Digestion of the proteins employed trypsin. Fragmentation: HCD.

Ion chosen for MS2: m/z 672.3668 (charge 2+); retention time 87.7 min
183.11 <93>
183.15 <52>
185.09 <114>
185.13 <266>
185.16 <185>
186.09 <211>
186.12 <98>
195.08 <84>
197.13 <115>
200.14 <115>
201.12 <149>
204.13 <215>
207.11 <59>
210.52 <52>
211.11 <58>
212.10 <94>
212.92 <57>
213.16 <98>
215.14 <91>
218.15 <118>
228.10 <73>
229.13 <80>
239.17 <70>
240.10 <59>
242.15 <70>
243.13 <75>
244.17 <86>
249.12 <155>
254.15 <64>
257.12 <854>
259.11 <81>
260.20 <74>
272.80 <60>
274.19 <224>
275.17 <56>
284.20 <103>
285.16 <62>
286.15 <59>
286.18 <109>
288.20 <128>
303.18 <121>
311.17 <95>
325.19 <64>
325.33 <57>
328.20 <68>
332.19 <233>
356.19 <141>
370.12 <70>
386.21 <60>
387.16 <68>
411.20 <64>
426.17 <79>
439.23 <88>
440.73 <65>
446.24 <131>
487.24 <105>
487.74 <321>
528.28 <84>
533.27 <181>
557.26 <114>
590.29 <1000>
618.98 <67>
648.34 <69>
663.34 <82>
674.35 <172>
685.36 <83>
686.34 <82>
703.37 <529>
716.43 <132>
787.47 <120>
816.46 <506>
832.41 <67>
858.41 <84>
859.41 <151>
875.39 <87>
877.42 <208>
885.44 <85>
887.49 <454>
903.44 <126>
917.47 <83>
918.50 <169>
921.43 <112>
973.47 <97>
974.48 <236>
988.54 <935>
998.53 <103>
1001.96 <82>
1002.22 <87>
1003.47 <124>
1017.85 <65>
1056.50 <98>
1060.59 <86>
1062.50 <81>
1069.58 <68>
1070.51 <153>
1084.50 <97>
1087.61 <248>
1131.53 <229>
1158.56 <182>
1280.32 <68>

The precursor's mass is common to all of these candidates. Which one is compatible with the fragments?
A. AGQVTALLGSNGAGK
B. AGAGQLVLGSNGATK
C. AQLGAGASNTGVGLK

A - AGQVTALLGSNGAGK. b and y ions matched: 14 for A, 2 for B and 1 for C.

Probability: 0.99
What each peak is: int VT-H2O at 183.11, int AL at 185.13, int GQ at 186.09, y2-H2O at 186.12, int VT at 201.12, y2 at 204.13, a3 at 229.13, b3-NH3 at 240.10, b3 at 257.12, y3 at 275.17, int LLG at 284.20, int GQV at 285.16, int TAL at 286.18, a4 at 328.20, y4 at 332.19, b4 at 356.19, int GQVT at 386.21, b5-H2O at 439.23, y5 at 446.24, b6 at 528.28, y6 at 533.27, y7 at 590.29, y8-H2O at 685.36, y8-NH3 at 686.34, y8 at 703.37, y9 at 816.46, y10 at 887.49, y11 at 988.54, y12 at 1087.61